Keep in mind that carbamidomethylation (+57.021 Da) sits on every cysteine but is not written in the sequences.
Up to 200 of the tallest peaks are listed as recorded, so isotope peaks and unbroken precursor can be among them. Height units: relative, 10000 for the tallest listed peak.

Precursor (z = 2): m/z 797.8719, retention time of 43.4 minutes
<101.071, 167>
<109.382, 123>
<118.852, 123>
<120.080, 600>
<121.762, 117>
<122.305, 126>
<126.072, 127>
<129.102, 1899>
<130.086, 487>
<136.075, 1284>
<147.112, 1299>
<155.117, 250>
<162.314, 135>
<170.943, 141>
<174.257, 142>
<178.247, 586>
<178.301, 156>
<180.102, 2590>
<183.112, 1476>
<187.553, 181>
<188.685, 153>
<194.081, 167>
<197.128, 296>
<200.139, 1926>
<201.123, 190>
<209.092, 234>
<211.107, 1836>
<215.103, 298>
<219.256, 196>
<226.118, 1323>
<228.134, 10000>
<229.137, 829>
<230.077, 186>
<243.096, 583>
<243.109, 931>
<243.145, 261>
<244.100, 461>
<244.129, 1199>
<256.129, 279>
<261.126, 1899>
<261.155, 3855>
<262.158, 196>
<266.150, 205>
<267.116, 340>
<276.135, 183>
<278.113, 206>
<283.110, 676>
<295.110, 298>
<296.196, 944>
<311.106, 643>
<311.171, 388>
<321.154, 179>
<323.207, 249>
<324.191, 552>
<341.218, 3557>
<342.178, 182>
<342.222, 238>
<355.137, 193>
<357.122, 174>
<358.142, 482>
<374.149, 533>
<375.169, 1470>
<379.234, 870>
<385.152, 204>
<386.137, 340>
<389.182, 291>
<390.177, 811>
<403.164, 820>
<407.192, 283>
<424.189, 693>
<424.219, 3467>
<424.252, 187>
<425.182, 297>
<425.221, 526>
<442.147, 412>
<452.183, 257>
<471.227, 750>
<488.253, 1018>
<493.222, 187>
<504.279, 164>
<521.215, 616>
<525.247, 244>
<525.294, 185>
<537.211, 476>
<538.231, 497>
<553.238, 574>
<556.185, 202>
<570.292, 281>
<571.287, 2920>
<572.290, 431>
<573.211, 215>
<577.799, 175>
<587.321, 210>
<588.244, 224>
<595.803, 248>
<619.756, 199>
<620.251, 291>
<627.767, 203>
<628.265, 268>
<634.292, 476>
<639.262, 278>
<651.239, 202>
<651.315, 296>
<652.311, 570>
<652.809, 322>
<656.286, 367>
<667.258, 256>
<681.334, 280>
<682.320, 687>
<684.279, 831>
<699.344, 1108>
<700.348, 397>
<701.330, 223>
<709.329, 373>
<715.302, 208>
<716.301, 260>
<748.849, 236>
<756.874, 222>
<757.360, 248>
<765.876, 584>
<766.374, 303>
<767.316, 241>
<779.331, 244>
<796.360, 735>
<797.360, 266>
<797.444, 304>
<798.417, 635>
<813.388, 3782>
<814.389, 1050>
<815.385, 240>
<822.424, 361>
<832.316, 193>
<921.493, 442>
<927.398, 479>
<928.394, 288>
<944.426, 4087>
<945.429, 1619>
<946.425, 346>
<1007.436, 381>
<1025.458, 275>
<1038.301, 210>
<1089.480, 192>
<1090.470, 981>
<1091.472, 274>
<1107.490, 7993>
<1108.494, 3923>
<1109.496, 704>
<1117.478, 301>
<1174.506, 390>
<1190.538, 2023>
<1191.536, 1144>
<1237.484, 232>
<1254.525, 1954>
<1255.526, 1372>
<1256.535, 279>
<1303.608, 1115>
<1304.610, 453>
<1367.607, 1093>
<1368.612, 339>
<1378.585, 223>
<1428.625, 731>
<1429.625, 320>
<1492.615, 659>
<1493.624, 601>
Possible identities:
- LNLM(+15.99)YMNQFYNK | 0.99
Elemental formula: C72H107N17O20S2
Bonds covered: 10 of 11
Peak assignments:
101.071	imm Q
120.080	imm F
129.102	y1-H2O
130.086	y1-NH3
136.075	imm Y
147.112	y1
200.139	a2
211.107	b2-NH3
228.134	b2
229.137	b2 isotope
243.109	internal NQ
243.145	y2-H2O
244.129	y2-NH3
261.126	internal LM(+15.99)
261.155	y2
262.158	y2 isotope
267.116	internal YM-CO
276.135	internal QF
278.113	internal YN
283.110	internal M(+15.99)Y-CO
295.110	internal YM
311.106	internal M(+15.99)Y
323.207	b3-H2O
324.191	b3-NH3
341.218	b3
342.222	b3 isotope
374.149	internal MNQ
375.169	internal NLM(+15.99)
390.177	internal NQF
424.189	internal LM(+15.99)Y
424.219	y3
424.252	b4-CH4SO
425.182	internal FYN
425.221	y3 isotope
442.147	internal M(+15.99)YM
471.227	b4-NH3
488.253	b4
521.215	internal MNQF
537.211	internal YMNQ
538.231	internal NLM(+15.99)Y
553.238	internal NQFY
556.185	internal M(+15.99)YMN
571.287	y4
572.290	y4 isotope
587.321	b5-CH4SO
627.767	y9^2
628.265	y9^2 isotope
634.292	b5-NH3
651.315	b5
682.320	y5-NH3
699.344	y5
700.348	y5 isotope
765.876	prec-CH4SO^2
766.374	prec-CH4SO^2 isotope
813.388	y6
814.389	y6 isotope
927.398	y7-NH3
928.394	y7-NH3 isotope
944.426	y7
945.429	y7 isotope
946.425	y7 2nd isotope
1007.436	b8-NH3
1090.470	y8-NH3
1091.472	y8-NH3 isotope
1107.490	y8
1108.494	y8 isotope
1109.496	y8 2nd isotope
1254.525	y9
1255.526	y9 isotope
1256.535	y9 2nd isotope
1303.608	y10-CH4SO
1304.610	y10-CH4SO isotope
1367.607	y10
1368.612	y10 isotope

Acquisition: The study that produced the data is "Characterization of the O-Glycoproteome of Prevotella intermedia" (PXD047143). Sample source (organism): Prevotella intermedia ATCC 25611 = DSM 20706. Recorded for this sample: strain: ATCC 25611. The peptides result from digestion with trypsin. The instrument used was Orbitrap Fusion Lumos.